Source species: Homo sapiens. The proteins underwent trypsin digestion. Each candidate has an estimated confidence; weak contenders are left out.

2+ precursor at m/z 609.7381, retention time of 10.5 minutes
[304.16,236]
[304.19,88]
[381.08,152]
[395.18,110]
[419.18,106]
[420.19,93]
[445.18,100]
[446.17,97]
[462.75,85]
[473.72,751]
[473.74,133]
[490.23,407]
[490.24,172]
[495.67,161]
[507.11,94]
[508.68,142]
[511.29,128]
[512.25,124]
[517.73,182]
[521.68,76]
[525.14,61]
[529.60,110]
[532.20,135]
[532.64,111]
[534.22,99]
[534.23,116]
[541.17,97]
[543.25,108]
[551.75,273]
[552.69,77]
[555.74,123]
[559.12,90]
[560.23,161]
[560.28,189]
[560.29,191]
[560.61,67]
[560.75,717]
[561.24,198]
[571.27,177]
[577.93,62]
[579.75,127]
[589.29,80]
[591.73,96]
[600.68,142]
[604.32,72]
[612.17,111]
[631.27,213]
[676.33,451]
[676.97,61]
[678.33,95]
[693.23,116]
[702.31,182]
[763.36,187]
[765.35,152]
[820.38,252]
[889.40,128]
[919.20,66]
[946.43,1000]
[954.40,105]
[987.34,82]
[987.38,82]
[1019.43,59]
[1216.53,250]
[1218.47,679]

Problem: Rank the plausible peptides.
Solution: SSGS(+79.97)GSSVADER
Est. probability: 0.99

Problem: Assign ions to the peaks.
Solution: 304.16 = y2; 381.08 = b4-H2O; 419.18 = y3; 445.18 = b6-H3PO4; 473.72 = y10-H3PO4(2+); 490.23 = y4; 525.14 = b6-H2O; 532.20 = b7-H3PO4; 560.75 = prec-H3PO4(2+); 589.29 = y5; 612.17 = b7-H2O; 631.27 = b8-H3PO4; 676.33 = y6; 702.31 = b9-H3PO4; 763.36 = y7; 820.38 = y8; 889.40 = y9-H3PO4; 946.43 = y10-H3PO4; 987.38 = y9